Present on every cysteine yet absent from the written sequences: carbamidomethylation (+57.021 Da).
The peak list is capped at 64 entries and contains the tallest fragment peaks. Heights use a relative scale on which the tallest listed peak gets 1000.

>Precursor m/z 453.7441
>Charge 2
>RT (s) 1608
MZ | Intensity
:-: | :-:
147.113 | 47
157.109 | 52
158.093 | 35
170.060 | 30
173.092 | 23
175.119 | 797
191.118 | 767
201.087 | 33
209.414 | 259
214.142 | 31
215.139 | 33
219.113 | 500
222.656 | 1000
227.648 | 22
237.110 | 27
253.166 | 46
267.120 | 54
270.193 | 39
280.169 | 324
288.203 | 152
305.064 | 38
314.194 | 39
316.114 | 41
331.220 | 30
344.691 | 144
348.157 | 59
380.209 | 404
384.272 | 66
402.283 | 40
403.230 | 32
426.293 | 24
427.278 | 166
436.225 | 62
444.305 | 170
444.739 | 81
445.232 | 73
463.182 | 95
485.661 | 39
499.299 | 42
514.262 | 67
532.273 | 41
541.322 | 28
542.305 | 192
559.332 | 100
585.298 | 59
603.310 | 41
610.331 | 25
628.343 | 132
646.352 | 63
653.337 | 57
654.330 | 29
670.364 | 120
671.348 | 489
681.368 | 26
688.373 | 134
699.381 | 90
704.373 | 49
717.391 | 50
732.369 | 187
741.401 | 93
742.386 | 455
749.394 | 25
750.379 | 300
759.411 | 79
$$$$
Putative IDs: {"FAEDLRR": "near certain, 99%"}
Modified residues: none; Monoisotopic mass: 905.4719 Da; Precursor error: +1.9 ppm; Explained intensity: 67%; Residues whose order the peaks leave open: none
What each peak is: 175.119 [y1], 191.118 [a2], 219.113 [b2], 671.348 [y5-NH3], 742.386 [y6-NH3], 380.209 [y6++], 280.169 [y4++], 542.305 [y4-NH3], 732.369 [b6], 444.305 [y3], 427.278 [y3-NH3], 344.691 [y5++], 688.373 [y5], 670.364 [y5-H2O], 559.332 [y4], 463.182 [b4], 741.401 [y6-H2O], 444.739 [parent-H2O++], 759.411 [y6], 445.232 [parent-NH3++], 514.262 [int(EDLR)], 348.157 [b3], 157.109 [y1-H2O], 704.373 [a6], 316.114 [int(AED)], 270.193 [int(LR)], 314.194 [y2-NH3], 158.093 [y1-NH3], 201.087 [int(AE)], 331.220 [y2], 541.322 [y4-H2O], 426.293 [y3-H2O], 173.092 [int(AE-CO)]

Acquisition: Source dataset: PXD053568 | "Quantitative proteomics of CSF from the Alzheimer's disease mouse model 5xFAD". The biological source of the sample is Mus musculus. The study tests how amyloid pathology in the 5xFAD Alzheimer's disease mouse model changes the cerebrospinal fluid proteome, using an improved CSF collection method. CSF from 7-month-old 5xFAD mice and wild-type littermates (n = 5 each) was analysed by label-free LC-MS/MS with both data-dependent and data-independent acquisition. Sample conditions: material: cerebrospinal fluid. Enzyme used for proteolysis: trypsin. The fragmentation method was HCD, and the measurements were made on Q Exactive HF.